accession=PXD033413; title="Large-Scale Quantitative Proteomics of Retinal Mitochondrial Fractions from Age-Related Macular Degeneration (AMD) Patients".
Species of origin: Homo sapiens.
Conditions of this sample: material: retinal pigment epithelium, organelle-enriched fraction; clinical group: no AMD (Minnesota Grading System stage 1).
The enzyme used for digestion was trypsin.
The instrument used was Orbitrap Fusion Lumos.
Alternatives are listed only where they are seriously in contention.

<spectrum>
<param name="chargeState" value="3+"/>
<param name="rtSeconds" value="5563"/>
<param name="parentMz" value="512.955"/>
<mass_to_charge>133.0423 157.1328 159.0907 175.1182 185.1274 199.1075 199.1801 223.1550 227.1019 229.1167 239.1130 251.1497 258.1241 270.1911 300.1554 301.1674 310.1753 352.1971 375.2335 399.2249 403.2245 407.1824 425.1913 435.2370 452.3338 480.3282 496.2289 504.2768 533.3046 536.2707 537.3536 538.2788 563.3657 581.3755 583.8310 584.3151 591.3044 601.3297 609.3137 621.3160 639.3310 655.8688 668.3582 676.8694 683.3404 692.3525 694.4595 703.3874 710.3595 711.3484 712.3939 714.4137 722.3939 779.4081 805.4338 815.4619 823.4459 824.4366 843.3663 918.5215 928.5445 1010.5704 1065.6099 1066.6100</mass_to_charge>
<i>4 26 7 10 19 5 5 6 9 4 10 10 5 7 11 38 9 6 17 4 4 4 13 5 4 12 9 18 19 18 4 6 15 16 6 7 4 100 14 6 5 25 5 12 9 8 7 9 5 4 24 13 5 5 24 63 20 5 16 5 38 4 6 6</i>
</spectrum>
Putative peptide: IAWTHITIPESLR
Certainty: 99%
Monoisotopic mass: 1535.8460 Da
Explained intensity: 73%
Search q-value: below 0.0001
Organism: Homo sapiens
Neutral mass: 1535.843 Da
Peak annotations:
a2: 157.1328
imm. W: 159.0907
y1: 175.1182
b2: 185.1274
int PE-CO: 199.1075
int HI-CO: 223.1550
int PE: 227.1019
int TH: 239.1130
int HI: 251.1497
int AW: 258.1241
y5²⁺: 301.1674
int THI: 352.1971
y3: 375.2335
y7-H2O²⁺: 399.2249
b7-H2O²⁺: 403.2245
int WTH-H2O: 407.1824
int WTH: 425.1913
int AWTH: 496.2289
y4: 504.2768
y9²⁺: 533.3046
int WTHI: 538.2788
y10²⁺: 583.8310
b5-H2O: 591.3044
y5: 601.3297
b5: 609.3137
y11-NH3²⁺: 668.3582
y11²⁺: 676.8694
y12-H2O²⁺: 703.3874
y12²⁺: 712.3939
y6: 714.4137
b6: 722.3939
b7-H2O: 805.4338
y7: 815.4619
b7: 823.4459
b8-H2O: 918.5215
y8: 928.5445
y9: 1065.6099
y9 M+1: 1066.6100
Likely co-fragmented peptide: RIPLTIC[+57.0215]FPEYK [z=3] - b2 270.1911, y2 310.1753, b4 480.3282, y4 536.2707, b5 581.3755, y5 683.3404, b6 694.4595, y6 843.3663